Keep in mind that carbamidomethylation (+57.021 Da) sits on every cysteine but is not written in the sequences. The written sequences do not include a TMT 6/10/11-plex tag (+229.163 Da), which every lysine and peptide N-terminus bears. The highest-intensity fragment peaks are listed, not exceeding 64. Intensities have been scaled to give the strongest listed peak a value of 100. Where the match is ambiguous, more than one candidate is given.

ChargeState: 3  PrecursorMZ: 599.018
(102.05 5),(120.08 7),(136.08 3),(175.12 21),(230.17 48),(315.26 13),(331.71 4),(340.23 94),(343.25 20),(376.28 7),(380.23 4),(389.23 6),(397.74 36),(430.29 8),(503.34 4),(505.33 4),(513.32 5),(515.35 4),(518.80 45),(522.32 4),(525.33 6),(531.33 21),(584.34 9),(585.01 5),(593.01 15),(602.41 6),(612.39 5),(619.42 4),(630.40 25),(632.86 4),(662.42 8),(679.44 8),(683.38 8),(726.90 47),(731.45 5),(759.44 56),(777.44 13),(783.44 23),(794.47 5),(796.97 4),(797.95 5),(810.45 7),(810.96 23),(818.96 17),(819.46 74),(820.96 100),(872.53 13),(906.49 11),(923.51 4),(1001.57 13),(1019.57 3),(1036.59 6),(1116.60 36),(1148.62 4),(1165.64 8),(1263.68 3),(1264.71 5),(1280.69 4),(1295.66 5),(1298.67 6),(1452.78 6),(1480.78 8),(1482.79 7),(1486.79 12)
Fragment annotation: 340.23: y_3++, 759.44: b_5, 230.17: tag ion, 726.90: y_10++, 518.80: y_6++, 397.74: y_4++, 1116.60: b_8, 630.40: b_4, 531.33: b_3, 175.12: y_1, 343.25: b_1, 593.01: precursor-H2O+++, 1001.57: b_7, 315.26: a_1, 872.53: b_6, 777.44: y_4-NH3, 906.49: y_5-NH3, 1165.64: y_7, 679.44: y_3, 430.29: b_2, 662.42: y_3-NH3, 683.38: y_9++, 120.08: imm(F), 1452.78: y_10, 389.23: y_4-NH3++, 602.41: a_4, 1036.59: y_6, 731.45: a_5, 612.39: b_4-H2O, 102.05: imm(E), 794.47: y_4, 513.32: b_3-H2O, 1264.71: y_8, 923.51: y_5, 503.34: a_3, 632.86: y_8++, 331.71: y_3-NH3++, 515.35: y_2-NH3, 505.33: internal FK, 1148.62: y_7-NH3, 1019.57: y_6-NH3
Possible peptides:
* ISTVELEDFKR, probability 99%
Mods: only the fixed ones
Calculated monoisotopic mass: 1794.0293 Da
Backbone bonds with an ion: 9 of 10
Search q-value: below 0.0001
Protein's organism: Felis catus
Precursor neutral mass: 1794.032 Da
Order not shown by the fragments: F9-K10

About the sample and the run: Taxonomy: Felis catus. Sample conditions: material: kidney medulla. Proteolysis: trypsin. Analysis was carried out on Orbitrap Fusion Lumos.